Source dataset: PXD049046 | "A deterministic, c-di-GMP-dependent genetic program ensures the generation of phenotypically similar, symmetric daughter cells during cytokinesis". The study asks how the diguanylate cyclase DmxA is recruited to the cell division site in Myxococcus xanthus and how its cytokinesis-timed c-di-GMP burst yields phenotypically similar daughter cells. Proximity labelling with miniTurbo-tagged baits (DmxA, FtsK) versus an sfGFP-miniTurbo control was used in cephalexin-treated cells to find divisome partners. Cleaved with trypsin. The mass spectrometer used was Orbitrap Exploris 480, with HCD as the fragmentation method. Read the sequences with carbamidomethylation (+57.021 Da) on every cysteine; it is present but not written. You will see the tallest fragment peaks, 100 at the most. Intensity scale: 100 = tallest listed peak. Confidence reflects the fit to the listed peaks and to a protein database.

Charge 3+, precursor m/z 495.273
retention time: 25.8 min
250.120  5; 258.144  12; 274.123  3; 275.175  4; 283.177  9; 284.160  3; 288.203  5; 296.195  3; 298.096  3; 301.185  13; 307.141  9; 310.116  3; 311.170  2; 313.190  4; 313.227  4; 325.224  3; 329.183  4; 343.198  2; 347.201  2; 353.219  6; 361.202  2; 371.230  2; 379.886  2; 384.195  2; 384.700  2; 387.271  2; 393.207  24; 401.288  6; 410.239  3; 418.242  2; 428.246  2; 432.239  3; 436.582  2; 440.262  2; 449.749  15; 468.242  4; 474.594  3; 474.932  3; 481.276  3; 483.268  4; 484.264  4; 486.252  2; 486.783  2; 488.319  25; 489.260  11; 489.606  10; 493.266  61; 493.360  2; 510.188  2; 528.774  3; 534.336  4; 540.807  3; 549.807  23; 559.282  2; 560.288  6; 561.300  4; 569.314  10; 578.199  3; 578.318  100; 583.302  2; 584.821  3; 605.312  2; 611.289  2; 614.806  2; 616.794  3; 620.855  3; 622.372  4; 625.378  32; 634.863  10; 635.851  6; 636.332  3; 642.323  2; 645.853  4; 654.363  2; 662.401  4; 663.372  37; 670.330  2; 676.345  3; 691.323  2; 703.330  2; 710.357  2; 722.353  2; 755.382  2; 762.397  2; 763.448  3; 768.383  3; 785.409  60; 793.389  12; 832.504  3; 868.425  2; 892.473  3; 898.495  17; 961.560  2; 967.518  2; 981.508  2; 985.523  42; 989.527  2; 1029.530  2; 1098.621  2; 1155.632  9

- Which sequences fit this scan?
  GTGLGLSICHSLIR (0.99)

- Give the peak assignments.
  GLS internal: 258.14
IC internal: 274.12
y2: 288.20
CH internal: 298.10
a4: 301.19
b4-H2O: 311.17
y5++: 313.19
b4: 329.18
LGLS internal: 371.23
y6++: 393.21
y3: 401.29
y7++: 449.75
b6-H2O: 481.28
y8-H2O++: 484.26
y4: 488.32
y8++: 493.27
y9-H2O++: 540.81
y9++: 549.81
y10-H2O++: 569.31
y10++: 578.32
y5: 625.38
y11++: 634.86
y12-H2O++: 654.36
y12++: 663.37
y6-NH3: 768.38
y6: 785.41
y7: 898.50
y8-H2O: 967.52
y8: 985.52
y10: 1155.63

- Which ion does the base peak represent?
  It is y10++ at m/z 578.318: the last 10 residues (GLSICHSLIR), charge 2+.

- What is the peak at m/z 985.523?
  The peak at m/z 985.523 is the ion y8, which here means the last 8 residues (SICHSLIR), charge 1+.

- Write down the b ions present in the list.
  b4.